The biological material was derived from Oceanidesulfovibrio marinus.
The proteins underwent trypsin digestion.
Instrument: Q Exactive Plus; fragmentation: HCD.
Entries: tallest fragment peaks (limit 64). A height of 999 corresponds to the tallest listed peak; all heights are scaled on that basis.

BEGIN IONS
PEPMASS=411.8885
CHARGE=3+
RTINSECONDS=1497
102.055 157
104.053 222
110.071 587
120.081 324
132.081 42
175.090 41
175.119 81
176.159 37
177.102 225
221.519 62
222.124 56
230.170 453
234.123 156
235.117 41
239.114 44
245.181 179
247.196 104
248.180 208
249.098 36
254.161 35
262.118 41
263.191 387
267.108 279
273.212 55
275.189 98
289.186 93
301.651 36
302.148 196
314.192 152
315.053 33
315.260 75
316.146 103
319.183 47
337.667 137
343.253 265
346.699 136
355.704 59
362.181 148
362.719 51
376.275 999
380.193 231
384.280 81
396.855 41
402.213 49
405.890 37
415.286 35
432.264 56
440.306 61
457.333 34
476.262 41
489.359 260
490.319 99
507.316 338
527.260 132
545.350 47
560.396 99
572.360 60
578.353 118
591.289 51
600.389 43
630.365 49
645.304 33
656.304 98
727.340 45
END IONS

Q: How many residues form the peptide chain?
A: 8 amino acid residues.

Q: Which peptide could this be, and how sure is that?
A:
  HEIFEAMK(tmt): 99%

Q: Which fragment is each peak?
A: 102.055 is Imm-E | 104.053 is Imm-M | 110.071 is Imm-H | 120.081 is Imm-F | 230.170 is tag ion | 239.114 is a2 | 249.098 is b2-H2O | 254.161 is y2 2+ | 267.108 is b2 | 362.181 is b3-H2O | 376.275 is y1 | 380.193 is b3 | 507.316 is y2 | 527.260 is b4 | 578.353 is y3 | 656.304 is b5 | 727.340 is b6

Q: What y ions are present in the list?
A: y1, y2 and y3.

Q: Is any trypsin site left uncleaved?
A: No missed cleavages.

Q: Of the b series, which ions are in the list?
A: b2, b3, b4, b5 and b6.

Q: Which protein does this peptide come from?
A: Large ribosomal subunit protein uL1 (rplA, A0A6P1ZIH1), residues 20 to 27.